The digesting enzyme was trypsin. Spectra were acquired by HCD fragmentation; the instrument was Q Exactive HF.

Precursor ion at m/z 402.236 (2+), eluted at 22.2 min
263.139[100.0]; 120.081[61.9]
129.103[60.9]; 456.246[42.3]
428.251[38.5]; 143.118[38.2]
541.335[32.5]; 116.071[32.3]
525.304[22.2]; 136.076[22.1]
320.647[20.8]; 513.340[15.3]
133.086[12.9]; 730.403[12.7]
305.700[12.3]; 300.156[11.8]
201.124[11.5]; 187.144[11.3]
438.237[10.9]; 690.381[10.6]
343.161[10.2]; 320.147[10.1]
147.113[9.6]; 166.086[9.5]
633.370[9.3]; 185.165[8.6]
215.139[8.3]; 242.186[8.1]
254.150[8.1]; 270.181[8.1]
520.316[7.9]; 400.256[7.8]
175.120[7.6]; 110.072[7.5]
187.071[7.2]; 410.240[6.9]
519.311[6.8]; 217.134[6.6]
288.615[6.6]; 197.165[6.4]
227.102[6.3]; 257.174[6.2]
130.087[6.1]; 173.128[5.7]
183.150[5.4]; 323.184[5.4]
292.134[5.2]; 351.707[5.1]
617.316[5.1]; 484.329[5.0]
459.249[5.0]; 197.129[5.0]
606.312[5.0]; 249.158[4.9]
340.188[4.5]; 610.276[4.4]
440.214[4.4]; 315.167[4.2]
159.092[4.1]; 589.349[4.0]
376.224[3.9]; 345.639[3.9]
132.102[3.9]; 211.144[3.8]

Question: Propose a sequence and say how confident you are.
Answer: IKGELPF (confidence 95%)

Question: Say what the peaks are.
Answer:
mz,ion
263.139,y2
120.081,imm F
428.251,b4
541.335,b5
513.340,a5
300.156,int. GEL
690.381,y6
166.086,y1
242.186,b2
400.256,a4
410.240,b4-H2O
340.188,int. ELP
315.167,int. KGE
376.224,y3

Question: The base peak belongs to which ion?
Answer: Identity of m/z 263.139: y2 - the last 2 residues (PF), charge 1+.